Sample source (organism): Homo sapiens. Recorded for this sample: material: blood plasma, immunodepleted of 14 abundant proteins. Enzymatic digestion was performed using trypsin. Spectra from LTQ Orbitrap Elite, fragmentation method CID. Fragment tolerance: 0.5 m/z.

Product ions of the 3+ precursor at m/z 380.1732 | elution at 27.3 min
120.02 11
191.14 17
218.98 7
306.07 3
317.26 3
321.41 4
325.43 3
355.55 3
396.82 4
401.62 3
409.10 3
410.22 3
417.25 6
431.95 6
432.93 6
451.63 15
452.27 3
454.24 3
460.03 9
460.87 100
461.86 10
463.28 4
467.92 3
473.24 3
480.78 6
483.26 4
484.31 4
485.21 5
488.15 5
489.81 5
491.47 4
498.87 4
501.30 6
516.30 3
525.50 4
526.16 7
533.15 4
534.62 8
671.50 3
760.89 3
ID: SMSQAETEGAK
Conf.: 0.90
Alternatives: nothing close
PTMs: none
Elemental formula: C44H75N13O20S
Theoretical neutral mass: 1137.4972 Da
Explained intensity: 46%
Bonds covered: 2 of 10
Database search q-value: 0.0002
Peak assignments: a2 (191.14), b2 (218.98), b3 (306.07), y9-H2O++ (451.63), y9++ (460.87)